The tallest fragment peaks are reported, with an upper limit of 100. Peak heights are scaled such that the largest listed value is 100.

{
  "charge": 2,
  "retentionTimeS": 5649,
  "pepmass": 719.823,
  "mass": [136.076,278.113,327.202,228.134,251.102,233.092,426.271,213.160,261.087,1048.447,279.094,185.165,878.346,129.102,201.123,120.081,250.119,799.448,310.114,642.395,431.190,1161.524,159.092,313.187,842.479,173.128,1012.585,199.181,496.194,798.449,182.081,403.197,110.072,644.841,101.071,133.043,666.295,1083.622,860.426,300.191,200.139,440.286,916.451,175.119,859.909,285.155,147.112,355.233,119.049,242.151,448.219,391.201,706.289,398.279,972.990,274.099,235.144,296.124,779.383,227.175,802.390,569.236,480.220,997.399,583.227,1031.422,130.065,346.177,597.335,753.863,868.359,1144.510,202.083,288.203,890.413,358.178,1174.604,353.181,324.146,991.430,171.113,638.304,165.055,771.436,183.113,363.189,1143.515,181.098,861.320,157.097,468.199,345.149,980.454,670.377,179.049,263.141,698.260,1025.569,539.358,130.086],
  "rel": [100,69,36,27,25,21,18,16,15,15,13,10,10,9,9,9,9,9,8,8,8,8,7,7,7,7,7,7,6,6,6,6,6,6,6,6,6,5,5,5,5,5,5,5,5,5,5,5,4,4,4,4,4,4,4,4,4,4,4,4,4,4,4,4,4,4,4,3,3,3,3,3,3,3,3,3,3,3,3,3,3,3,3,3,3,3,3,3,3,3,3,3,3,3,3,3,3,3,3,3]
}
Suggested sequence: YNLGIGDHWSNY
Posterior probability: 99%
Alternatives: -
Elemental formula: C66H87N17O20
Intensity explained: 45%
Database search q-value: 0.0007
Neutral mass: 1437.631 Da
Order not shown by the fragments: Y1-N2, G6-D7, W9-S10
Peak identities: y1 = 182.081, y2 = 296.124, y4 = 569.236, y5 = 706.289, y7 = 878.346, y8 = 991.430, y9 = 1048.447, y10 = 1161.524, b2 = 278.113, b3 = 391.201, b4 = 448.219, b10 = 1143.515, y2-NH3 = 279.094, y7-NH3 = 861.320, y9-NH3 = 1031.422, y10-NH3 = 1144.510, b2-NH3 = 261.087, b4-NH3 = 431.190, a2 = 250.119, int GIG = 228.134, int NLG = 285.155, int GDH = 310.114, int GDHW = 496.194, imm. H = 110.072, imm. Y = 136.076, imm. W = 159.092

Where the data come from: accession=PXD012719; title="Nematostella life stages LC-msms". Sample origin: Nematostella vectensis. Cleaved with trypsin. Spectra from Q Exactive, fragmentation method HCD.